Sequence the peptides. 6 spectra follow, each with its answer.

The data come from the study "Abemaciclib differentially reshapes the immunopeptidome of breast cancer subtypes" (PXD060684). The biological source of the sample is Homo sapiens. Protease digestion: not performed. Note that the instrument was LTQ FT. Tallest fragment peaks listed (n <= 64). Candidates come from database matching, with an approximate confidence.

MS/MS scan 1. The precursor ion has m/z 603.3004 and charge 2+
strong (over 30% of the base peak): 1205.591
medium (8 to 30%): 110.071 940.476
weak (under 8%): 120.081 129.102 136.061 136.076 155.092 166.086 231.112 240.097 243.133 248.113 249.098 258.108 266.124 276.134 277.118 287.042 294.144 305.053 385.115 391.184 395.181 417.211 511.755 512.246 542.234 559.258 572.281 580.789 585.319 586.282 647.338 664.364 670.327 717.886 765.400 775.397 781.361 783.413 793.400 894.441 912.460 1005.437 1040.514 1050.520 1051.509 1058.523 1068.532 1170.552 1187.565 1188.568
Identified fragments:
y1	166.086
y2	294.144
y5	664.364
y6	793.400
y7	940.476
y8	1068.532
b2	266.124
b4	542.234
b5	670.327
b6	783.413
b7	912.460
b8	1040.514
y2-H2O	276.134
y2-NH3	277.118
y5-NH3	647.338
y6-H2O	775.397
y8-H2O	1050.520
y8-NH3	1051.509
b2-H2O	248.113
b2-NH3	249.098
b3-H2O	395.181
b6-H2O	765.400
b7-H2O	894.441
b8-H2O 2+	511.755
b8-NH3 2+	512.246
precursor	1205.591
immonium H	110.071
immonium F	120.081
Hits:
- HQFEKIEQF - 99%
Mods: none; Theoretical neutral mass: 1204.5877 Da; Share of listed intensity explained: 78%; Order not fixed by the main ion series: none

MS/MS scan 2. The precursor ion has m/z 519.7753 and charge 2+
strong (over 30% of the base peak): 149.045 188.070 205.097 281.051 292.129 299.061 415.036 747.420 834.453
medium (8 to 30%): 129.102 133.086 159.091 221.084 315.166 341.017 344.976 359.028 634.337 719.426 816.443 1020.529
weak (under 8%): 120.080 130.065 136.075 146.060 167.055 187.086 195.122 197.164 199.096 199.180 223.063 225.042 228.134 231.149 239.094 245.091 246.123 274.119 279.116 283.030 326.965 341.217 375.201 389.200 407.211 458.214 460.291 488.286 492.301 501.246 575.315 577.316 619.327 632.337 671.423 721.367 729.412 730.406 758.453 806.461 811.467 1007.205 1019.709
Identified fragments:
y1	205.097
y2	292.129
y6	632.337
b3	407.211
b5	577.316
b6	634.337
b7	747.420
b8	834.453
y1-H2O	187.086
y2-H2O	274.119
y5-H2O	501.246
b3-H2O	389.200
b7-H2O	729.412
b8-H2O	816.443
a7	719.426
a8	806.461
IGG internal	228.134
GGLS internal	315.166
IGGL internal	341.217
FIGG internal	375.201
immonium F	120.080
immonium W	159.091
Hits:
- KMFIGGLSW - 99%
Mods: none; Theoretical neutral mass: 1037.5368 Da; Share of listed intensity explained: 42%; Order not fixed by the main ion series: K1-F3, I4-G5

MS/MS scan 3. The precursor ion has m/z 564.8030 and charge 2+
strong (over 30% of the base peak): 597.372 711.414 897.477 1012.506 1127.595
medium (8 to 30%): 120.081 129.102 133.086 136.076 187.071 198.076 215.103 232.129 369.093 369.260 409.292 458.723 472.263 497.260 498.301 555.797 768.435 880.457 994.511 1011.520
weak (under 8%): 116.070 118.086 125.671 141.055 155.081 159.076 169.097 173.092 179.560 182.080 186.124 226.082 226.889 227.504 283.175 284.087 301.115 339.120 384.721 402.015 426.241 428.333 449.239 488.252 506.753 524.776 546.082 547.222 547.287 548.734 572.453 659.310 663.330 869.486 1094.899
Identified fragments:
y1	118.086
y2	232.129
b3	369.260
b4	498.301
b5	597.372
b6	711.414
b7	768.435
b7 2+	384.721
b8	897.477
b8 2+	449.239
b9	1011.520
y2-NH3	215.103
b8-NH3	880.457
b9-H2O 2+	497.260
a8	869.486
precursor-H2O 2+	555.797
GE-CO internal	159.076
GE internal	187.071
NGE internal	301.115
Hits:
- RLVEVNGENV - 99%
Mods: none; Theoretical neutral mass: 1127.5935 Da; Share of listed intensity explained: 47%; Order not fixed by the main ion series: R1-V3

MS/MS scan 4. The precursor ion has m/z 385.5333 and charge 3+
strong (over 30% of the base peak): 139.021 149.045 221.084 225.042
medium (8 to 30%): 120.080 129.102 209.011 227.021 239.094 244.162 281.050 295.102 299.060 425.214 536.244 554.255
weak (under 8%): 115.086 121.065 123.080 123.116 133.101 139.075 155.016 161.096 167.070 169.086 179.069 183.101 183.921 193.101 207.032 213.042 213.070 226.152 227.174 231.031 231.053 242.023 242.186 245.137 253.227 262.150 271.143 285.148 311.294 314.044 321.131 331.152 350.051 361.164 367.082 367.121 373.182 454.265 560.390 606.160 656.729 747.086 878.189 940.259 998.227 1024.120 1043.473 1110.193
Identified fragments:
y3	425.214
y4	554.255
b2	242.186
b4	454.265
y4-H2O	536.244
immonium F	120.080
Hits:
- KLPDFESRY - 90%
Mods: none; Theoretical neutral mass: 1153.5768 Da; Share of listed intensity explained: 12%; Order not fixed by the main ion series: K1-L2, P3-D4, S7-Y9

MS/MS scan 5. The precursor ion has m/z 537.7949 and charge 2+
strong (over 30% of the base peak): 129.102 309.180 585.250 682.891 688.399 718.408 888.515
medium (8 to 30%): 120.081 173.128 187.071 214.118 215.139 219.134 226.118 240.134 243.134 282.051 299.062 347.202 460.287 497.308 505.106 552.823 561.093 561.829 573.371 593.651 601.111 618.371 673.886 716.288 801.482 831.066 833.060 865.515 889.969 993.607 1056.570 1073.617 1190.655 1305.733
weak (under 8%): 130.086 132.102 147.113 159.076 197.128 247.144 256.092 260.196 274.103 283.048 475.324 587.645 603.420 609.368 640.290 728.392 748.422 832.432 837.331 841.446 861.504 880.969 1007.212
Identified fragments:
y3	347.202
y4	460.287
y5	573.371
y6	688.399
y7	801.482
y8	888.515
b2	187.071
b3	274.103
b3-H2O	256.092
a2	159.076
Hits:
- GESIDIITRA - 99%
Mods: none; Theoretical neutral mass: 1073.5717 Da; Share of listed intensity explained: 17%; Order not fixed by the main ion series: G1-E2, T8-A10

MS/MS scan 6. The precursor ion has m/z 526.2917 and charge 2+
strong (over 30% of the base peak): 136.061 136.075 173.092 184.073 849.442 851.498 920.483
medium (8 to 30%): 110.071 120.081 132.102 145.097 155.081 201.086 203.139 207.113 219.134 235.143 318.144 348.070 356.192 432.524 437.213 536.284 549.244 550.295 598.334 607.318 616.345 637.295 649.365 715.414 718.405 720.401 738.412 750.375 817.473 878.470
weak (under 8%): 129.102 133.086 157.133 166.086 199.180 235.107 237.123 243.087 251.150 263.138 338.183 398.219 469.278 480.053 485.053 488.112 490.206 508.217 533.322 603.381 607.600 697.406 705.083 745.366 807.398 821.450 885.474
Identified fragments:
y1	132.102
y2	203.139
y7	738.412
y8	851.498
b2	201.086
b6	637.295
b7	750.375
b8	849.442
b9	920.483
y7-H2O	720.401
a2	173.092
a8	821.450
IDAH internal	437.213
immonium H	110.071
Hits:
- AEIDAHLVAL - 95%
Mods: none; Theoretical neutral mass: 1050.5710 Da; Share of listed intensity explained: 34%; Order not fixed by the main ion series: A1-E2, D4-H6